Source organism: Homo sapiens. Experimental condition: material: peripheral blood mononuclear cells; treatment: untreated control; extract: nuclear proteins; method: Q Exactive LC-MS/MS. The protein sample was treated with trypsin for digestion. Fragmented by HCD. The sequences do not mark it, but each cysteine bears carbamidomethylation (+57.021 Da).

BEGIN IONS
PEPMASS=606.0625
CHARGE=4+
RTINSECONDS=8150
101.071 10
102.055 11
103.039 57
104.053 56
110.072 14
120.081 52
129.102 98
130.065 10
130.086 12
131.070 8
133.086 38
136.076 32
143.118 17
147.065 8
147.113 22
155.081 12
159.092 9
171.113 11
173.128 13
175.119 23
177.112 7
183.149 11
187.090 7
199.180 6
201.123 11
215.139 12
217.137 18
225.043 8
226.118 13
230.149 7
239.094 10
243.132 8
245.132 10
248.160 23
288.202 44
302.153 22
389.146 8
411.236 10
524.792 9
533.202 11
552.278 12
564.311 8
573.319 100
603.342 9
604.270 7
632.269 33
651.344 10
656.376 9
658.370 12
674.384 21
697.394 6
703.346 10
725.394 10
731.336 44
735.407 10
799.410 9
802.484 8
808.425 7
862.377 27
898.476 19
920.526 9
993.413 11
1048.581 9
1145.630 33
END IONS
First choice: KDCEVVMMIGLPGAGKTTWVTK
ID confidence: firm
Molecular formula: C106H177N27O31S3; Calculated monoisotopic mass: 2420.2266 Da; Precursor mass error: -2.4 ppm; Bonds covered: 12 of 21; Source protein: Heterogeneous nuclear ribonucleoprotein U (HNRNPU, Q00839); Taxon: Homo sapiens; Measured neutral mass: 2420.221 Da
Ions assigned: 102.055 = Imm-E, 104.053 = Imm-M, 129.102 = y(1)-18, 130.086 = y(1)-17, 147.113 = y(1), 159.092 = Imm-W, 226.118 = b(2)-18, 230.149 = y(2)-18, 248.160 = y(2), 302.153 = internal-MIG, 389.146 = internal-CEV, 411.236 = internal-PGAGK, 524.792 = y(10)^2, 533.202 = b(4), 564.311 = y(16)^3, 573.319 = y(11)^2, 632.269 = b(5), 658.370 = y(13)^2, 703.346 = a(6), 731.336 = b(6), 735.407 = y(6), 862.377 = b(7), 920.526 = y(8), 993.413 = b(8), 1048.581 = y(10), 1145.630 = y(11)